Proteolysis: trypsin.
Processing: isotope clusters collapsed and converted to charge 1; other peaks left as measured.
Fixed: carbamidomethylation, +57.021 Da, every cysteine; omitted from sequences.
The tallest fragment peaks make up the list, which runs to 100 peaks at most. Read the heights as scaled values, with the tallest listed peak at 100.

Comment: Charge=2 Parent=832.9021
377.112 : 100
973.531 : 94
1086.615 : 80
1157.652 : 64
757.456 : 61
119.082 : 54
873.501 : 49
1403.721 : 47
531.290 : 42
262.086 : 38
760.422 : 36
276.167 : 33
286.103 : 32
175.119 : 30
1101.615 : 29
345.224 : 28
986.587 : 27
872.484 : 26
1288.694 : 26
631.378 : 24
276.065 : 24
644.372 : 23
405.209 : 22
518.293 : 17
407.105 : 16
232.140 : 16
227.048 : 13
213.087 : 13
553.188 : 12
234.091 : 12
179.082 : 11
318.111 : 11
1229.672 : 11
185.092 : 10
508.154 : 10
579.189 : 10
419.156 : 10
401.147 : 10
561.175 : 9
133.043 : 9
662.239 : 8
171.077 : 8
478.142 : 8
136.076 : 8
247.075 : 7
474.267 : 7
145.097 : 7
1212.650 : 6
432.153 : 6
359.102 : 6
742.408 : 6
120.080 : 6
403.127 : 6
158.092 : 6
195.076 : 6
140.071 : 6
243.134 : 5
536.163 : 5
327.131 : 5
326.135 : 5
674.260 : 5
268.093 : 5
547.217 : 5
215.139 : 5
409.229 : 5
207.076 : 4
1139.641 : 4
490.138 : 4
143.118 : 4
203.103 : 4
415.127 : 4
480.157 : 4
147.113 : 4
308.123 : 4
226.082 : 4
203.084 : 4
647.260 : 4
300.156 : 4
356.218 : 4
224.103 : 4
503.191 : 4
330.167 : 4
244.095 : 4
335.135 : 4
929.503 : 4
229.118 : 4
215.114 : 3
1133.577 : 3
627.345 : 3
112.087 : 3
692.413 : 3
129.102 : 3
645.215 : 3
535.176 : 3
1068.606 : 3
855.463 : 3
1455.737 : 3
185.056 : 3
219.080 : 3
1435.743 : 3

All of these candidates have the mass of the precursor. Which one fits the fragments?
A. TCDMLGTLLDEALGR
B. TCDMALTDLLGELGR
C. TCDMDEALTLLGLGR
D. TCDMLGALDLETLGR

(B)
Matching the b and y ions to the spectrum gives 9 for A, 17 for B, 9 for C and 9 for D.

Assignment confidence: 99%
Peak assignments: 112.087 imm. R-NH3, 133.043 imm. C(cam), 158.092 y1-NH3+, 175.119 y1+, 203.084 int(MA), 215.114 y2-NH3+, 215.139 int(LT), 219.080 int(DM-CO), 229.118 int(DL), 232.140 y2+, 234.091 a2+, 243.134 int(EL), 247.075 int(DM), 262.086 b2+, 276.065 int(CD), 300.156 int(LGE), 318.111 int(DMA), 330.167 int(LTD), 345.224 y3+, 359.102 b3-H2O+, 377.112 b3+, 407.105 int(CDM), 474.267 y4+, 478.142 int(CDMA), 480.157 a4+, 490.138 b4-H2O+, 508.154 b4+, 531.290 y5+, 561.175 b5-H2O+, 579.189 b5+, 627.345 y6-NH3+, 644.372 y6+, 674.260 b6-H2O+, 757.456 y7+, 855.463 y8-NH3+, 872.484 y8+, 973.531 y9+, 1068.606 y10-H2O+, 1086.615 y10+, 1139.641 y11-H2O+, 1157.652 y11+, 1288.694 y12+, 1403.721 y13+